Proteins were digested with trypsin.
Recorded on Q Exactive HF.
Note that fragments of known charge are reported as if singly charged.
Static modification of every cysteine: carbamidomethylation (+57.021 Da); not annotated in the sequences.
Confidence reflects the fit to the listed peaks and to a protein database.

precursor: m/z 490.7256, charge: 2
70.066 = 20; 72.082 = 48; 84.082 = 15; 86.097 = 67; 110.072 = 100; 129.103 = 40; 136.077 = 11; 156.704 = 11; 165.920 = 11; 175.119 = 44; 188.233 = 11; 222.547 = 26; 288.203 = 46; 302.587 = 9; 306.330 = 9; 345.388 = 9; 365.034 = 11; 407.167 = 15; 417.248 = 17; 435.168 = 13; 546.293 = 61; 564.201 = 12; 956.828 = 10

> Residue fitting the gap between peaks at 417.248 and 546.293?
With a residue mass of 129.043, glutamate (E) matches the gap of 129.045.

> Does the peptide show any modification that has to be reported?
Yes, namely cyclisation to pyroglutamate on the N-terminus.

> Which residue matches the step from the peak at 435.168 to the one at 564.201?
A residue mass of 129.043, that of glutamate (E), matches the observed gap of 129.033.

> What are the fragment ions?
175.119 (y1+ +R), 288.203 (y2+ +I), 417.248 (y3+ +E), 546.293 (y4+ +E), 435.168 (b4+), 564.201 (b5+ +E), 407.167 (a4+), 86.097 (Imm-L/I), 110.072 (Imm-H)

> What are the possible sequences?
(pyro)-QDAHEEIR
Reliability: 99%

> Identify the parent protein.
Adenylosuccinate lyase (SMACR_05360, A0A8S8ZNG2), residues 376 to 383.

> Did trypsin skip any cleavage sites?
Missed cleavages: none.

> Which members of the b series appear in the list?
b4 and b5.

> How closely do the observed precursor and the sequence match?
Calculated m/z 490.7252 implies an error of +0.7 ppm.